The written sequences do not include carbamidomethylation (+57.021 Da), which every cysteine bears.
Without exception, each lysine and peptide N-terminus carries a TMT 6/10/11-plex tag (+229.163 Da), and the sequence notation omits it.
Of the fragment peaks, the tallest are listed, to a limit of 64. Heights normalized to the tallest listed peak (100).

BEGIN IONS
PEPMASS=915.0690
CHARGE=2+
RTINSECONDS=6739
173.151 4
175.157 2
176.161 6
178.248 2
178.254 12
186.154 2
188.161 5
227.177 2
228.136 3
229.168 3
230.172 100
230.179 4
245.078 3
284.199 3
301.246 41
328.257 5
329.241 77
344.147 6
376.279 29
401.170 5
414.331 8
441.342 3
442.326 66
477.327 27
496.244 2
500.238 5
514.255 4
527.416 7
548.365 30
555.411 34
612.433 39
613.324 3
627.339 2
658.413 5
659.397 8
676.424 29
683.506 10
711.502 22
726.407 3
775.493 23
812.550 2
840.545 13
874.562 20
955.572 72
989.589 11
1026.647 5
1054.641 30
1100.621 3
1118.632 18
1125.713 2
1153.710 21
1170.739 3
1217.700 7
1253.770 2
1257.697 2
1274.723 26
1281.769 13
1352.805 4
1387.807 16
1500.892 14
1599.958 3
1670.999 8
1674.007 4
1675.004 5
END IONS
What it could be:
#1 VLLGVEDVVQATK (confident)
Chemical formula: C77[13C]8H147N17[15N]2O24
Precursor mass error: +8.7 ppm
Observed mass: 1828.123 Da
Stretches of unproven order: none
Fragment ions: 376.279 [y1+] | 477.327 [y2+] | 548.365 [y3+] | 676.424 [y4+] | 775.493 [y5+] | 874.562 [y6+] | 989.589 [y7+] | 1118.632 [y8+] | 1217.700 [y9+] | 1274.723 [y10+] | 1387.807 [y11+] | 1500.892 [y12+] | 329.241 [b1+] | 442.326 [b2+] | 555.411 [b3+] | 612.433 [b4+] | 711.502 [b5+] | 840.545 [b6+] | 955.572 [b7+] | 1054.641 [b8+] | 1153.710 [b9+] | 1281.769 [b10+] | 1352.805 [b11+] | 658.413 [y4-H2O+] | 659.397 [y4-NH3+] | 1100.621 [y8-H2O+] | 1257.697 [y10-NH3+] | 301.246 [a1+] | 414.331 [a2+] | 527.416 [a3+] | 683.506 [a5+] | 812.550 [a6+] | 1026.647 [a8+] | 1125.713 [a9+] | 1253.770 [a10+] | 227.177 [internal LL] | 228.136 [internal VQ] | 245.078 [internal ED] | 284.199 [internal LLG] | 344.147 [internal VED] | 401.170 [internal GVED] | 230.172 [cleaved tag]

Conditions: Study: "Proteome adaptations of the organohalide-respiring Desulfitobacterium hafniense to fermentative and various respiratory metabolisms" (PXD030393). The sample under study is from Desulfitobacterium hafniense DCB-2. Enzyme: trypsin. Instrument: Orbitrap Fusion Lumos, HCD.